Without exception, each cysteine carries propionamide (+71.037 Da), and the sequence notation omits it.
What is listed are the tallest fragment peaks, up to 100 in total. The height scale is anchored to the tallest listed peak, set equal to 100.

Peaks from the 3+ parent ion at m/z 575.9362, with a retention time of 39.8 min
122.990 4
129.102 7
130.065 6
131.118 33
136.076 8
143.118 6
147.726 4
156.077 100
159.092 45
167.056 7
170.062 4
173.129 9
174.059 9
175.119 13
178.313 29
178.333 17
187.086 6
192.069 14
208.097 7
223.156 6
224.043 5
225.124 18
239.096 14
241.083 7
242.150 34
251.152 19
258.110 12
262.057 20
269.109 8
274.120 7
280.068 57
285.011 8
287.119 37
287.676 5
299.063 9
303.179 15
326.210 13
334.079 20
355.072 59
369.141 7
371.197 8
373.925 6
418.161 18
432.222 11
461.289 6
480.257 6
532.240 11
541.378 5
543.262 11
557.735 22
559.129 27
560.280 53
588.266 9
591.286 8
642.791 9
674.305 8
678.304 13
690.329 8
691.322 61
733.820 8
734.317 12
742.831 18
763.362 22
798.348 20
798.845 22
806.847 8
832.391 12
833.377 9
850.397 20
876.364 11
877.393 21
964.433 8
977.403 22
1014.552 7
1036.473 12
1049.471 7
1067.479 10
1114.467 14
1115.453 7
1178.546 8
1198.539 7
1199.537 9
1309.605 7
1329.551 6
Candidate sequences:
1) LQEAGIHTCNGLMMH, probability 0.99
Chemical formula: C71H116N22O22S3 | Share of listed intensity explained: 33% | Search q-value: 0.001 | Measured neutral mass: 1724.787 Da | Termini: one end was not made by the enzyme | Order not shown by the fragments: G5-I6, C9-N10, G11-L12
Annotated peaks: 156.077 y1 | 287.119 y2 | 418.161 y3 | 588.266 y5 | 876.364 y7 | 977.403 y8 | 1114.467 y9 | 557.735 y9 2+ | 642.791 y11 2+ | 678.304 y12 2+ | 742.831 y13 2+ | 806.847 y14 2+ | 242.150 b2 | 371.197 b3 | 269.109 y2-H2O | 733.820 y13-H2O 2+ | 734.317 y13-NH3 2+ | 798.348 y14-NH3 2+ | 225.124 b2-NH3 | 1178.546 b11-NH3 | 258.110 EAG internal | 798.845 y14-NH3 2+ isotope

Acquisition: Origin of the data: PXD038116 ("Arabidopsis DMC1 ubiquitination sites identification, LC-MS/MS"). The study asks how the meiotic recombinase DMC1 of Arabidopsis is ubiquitinated and degraded. Recombinant DMC1 expressed in and purified from E. coli was ubiquitinated in vitro and analysed by LC-MS/MS to map ubiquitinated lysines. Conditions of this sample: organism: Arabidopsis thaliana; material: recombinant DMC1 protein purified from Escherichia coli; treatment: in vitro ubiquitination assay. Enzyme used for proteolysis: trypsin. Data acquired on Orbitrap Fusion Lumos.